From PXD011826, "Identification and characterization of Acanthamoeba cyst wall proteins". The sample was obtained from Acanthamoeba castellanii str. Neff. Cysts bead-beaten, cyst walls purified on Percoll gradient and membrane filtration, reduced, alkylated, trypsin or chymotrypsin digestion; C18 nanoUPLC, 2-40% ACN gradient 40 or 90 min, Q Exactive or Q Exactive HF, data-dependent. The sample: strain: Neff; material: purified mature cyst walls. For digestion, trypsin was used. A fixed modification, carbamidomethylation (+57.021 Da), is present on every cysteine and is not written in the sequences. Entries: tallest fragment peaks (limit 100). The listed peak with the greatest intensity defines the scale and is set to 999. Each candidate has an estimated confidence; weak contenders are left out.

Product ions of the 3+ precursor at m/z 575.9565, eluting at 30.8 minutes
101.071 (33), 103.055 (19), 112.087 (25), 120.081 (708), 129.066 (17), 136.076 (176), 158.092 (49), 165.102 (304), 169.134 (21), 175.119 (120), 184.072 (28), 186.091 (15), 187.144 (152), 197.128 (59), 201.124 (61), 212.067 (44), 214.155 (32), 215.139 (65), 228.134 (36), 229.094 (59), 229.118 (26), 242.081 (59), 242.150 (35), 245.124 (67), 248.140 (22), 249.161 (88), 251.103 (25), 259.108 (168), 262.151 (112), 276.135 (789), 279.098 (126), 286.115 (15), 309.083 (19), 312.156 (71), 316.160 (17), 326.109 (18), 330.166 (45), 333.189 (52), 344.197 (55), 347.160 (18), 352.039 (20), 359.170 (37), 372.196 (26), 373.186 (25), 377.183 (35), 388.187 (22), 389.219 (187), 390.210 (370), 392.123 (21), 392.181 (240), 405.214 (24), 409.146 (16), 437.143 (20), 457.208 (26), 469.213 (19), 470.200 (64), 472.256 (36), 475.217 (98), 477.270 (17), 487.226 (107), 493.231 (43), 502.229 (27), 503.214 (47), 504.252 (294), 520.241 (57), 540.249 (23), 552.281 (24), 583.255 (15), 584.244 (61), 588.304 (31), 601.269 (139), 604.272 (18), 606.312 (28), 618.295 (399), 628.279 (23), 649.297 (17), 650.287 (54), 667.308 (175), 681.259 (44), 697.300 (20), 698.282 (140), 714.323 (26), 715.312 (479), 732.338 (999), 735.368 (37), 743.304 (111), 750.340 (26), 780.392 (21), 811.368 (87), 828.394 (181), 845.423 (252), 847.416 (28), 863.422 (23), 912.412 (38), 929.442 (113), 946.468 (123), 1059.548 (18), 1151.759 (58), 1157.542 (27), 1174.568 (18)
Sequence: FQIYDITLNNNGASR
Estimated probability: 99%
Close rivals: none close
Theoretical neutral mass: 1724.8482 Da
Mass error: -0.3 ppm
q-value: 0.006
Species: Acanthamoeba castellanii
Order not shown by the fragments: F1-Q2
Peak annotations:
732.338: y7
276.135: b2
120.081: imm(F)
715.312: y7-17
618.295: y6
390.210: y4
504.252: y5
845.423: y8
392.181: internal IYD
389.219: b3
828.394: y8-17
136.076: imm(Y)
667.308: b5
259.108: b2-17
187.144: internal IT-28
601.269: y6-17
279.098: internal YD
946.468: y9
175.119: y1
929.442: y9-17
262.151: y2
487.226: y5-17
312.156: internal DIT-18
245.124: y2-17
215.139: internal IT
201.124: internal DI-28
197.128: internal IT-18
229.094: internal NN
520.241: internal QIYD
650.287: b5-17
333.189: y3
158.092: y1-17
330.166: internal DIT
493.231: internal YDIT
228.134: internal LN
242.150: internal QI
101.071: imm(Q)
214.155: internal QI-28
229.118: internal DI
372.196: b3-17
714.323: y7-18
251.103: internal YD-28
373.186: y4-17
112.087: imm(R-17)
405.214: internal QIY
552.281: b4
863.422: b7-18
248.140: a2
780.392: b6
1059.548: y10
316.160: y3-17
129.066: internal GA
649.297: b5-18
286.115: internal NNG